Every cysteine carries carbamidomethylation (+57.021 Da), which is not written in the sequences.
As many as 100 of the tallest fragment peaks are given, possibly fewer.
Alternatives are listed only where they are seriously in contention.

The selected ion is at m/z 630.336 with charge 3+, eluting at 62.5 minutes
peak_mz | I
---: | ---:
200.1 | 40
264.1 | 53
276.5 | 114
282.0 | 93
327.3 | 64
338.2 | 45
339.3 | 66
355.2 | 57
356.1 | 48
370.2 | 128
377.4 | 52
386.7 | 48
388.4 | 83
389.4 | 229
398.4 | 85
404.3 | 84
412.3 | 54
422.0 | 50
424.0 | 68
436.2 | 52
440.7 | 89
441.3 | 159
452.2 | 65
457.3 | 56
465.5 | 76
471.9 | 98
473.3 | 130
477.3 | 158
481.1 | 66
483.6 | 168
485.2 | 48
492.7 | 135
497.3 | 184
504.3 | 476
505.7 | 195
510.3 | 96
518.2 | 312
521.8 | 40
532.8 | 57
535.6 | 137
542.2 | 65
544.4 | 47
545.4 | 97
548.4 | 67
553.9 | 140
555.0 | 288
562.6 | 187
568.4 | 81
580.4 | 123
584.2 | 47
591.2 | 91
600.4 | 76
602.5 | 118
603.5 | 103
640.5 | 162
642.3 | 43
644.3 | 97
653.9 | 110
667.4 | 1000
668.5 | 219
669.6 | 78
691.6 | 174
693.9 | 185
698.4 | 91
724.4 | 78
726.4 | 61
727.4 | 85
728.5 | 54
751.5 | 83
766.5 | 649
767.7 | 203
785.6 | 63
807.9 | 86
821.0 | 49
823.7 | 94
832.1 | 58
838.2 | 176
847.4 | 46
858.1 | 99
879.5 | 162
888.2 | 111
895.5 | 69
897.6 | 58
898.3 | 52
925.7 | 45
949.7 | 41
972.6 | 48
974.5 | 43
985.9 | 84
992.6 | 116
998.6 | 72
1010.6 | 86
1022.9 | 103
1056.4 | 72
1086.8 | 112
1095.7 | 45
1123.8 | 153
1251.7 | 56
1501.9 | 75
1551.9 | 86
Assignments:
y3 +ITR	389.4
y4 +D	504.3
y5 +Y	667.4
y6 +V	766.5
y7 +L	879.5
y8 +L	992.6
y14+++	492.7
b6	698.4
b9 +AGA	897.6
b10 +L	1010.6
b10++	505.7
b11 +L	1123.8
b11++	562.6
b15++	807.9
b16++ +T	858.1
y5 M+1	668.5
Peptide matches:
  SYYRGAAGALLVYDITR (confidence 0.99)
PTMs: none
Elemental formula: C86H133N23O25
Calculated monoisotopic mass: 1887.9843 Da
Explained intensity: 34%
Bond coverage: 10 of 16
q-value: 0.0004
From protein: RAB2A, member RAS oncogene family (RAB2A, A0A0B8RSC2)
Residues: 74-90
Organism: Sus scrofa
Neutral mass: 1887.986 Da

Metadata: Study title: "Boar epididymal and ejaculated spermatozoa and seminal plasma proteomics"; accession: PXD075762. The sample was taken from Sus scrofa domesticus. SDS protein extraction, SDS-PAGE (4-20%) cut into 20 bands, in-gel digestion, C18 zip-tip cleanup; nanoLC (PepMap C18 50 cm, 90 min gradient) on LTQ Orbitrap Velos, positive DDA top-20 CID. Sample details: strain: Pietrain; material: epididymal spermatozoa; health: mature fertile; fraction: gel band 15; extract: SDS extraction, SDS-PAGE in-gel tryptic digest. Digestion: trypsin. Instrument: LTQ Orbitrap Velos, CID. Expect fragment mass errors of up to 0.5 m/z.